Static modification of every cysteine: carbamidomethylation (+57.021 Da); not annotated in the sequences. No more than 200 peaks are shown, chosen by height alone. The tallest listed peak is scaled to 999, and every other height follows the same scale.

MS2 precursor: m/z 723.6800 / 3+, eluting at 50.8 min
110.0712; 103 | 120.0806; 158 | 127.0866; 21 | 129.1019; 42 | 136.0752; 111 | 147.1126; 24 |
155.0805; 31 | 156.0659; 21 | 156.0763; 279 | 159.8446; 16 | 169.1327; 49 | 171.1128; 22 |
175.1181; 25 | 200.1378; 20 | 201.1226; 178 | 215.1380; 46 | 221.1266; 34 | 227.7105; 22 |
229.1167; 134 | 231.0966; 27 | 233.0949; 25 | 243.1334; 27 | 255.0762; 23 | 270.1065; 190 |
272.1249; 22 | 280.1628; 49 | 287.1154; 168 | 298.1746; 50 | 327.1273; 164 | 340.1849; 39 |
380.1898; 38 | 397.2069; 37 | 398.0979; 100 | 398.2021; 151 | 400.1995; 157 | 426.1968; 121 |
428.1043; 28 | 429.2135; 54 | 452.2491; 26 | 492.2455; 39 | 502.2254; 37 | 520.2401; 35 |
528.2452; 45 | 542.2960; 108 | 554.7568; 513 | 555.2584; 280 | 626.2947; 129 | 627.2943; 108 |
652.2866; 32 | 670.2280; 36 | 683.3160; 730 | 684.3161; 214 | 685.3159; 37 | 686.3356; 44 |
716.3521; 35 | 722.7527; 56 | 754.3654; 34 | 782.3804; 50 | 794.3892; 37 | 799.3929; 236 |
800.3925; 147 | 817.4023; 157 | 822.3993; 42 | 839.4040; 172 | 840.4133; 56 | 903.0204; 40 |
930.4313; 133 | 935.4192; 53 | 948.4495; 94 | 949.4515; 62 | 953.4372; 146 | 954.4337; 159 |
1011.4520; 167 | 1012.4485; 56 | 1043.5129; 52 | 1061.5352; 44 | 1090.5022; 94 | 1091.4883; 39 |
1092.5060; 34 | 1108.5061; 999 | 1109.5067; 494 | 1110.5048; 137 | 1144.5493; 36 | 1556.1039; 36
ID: VEGSFPVTMLPGDGVGPELMH
Match confidence: 99%
Runners-up: nothing close
Chemical formula: C96H149N23O30S2; Monoisotopic mass: 2168.0282 Da; Precursor error: -4.6 ppm; Protein match: Isocitrate dehydrogenase [NAD] subunit beta, mitochondrial (IDH3B, O43837); Position in protein: 45-65
Peak assignments:
110.0712  imm(H)
120.0806  imm(F)
127.0866  int. PG-CO
155.0805  int. PG
156.0763  y1
201.1226  a2
215.1380  int. EL-CO
229.1167  b2
233.0949  int. TM
243.1334  int. EL
270.1065  int. PGD
272.1249  int. DGV
280.1628  int. PVT-H2O
287.1154  y2
298.1746  int. PVT
327.1273  int. PGDG
340.1849  int. PEL
397.2069  int. GPEL
400.1995  y3
426.1968  int. PGDGV
429.2135  int. PVTM
492.2455  a5
502.2254  b5-H2O
520.2401  b5
542.2960  int. PVTML
554.7568  y11 2+
555.2584  y11 2+ isotope
626.2947  y5
627.2943  y5 isotope
683.3160  y6
684.3161  y6 isotope
685.3159  y6 2nd isotope
716.3521  b7
782.3804  y7
799.3929  b8-H2O
800.3925  b8-H2O isotope
817.4023  b8
839.4040  y8
840.4133  y8 isotope
930.4313  b9-H2O
948.4495  b9
949.4515  b9 isotope
954.4337  y9
1011.4520  y10
1012.4485  y10 isotope
1043.5129  b10-H2O
1061.5352  b10
1090.5022  y11-H2O
1108.5061  y11
1109.5067  y11 isotope
1110.5048  y11 2nd isotope

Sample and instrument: The sample material stems from Homo sapiens. Which fragmentation method? HCD.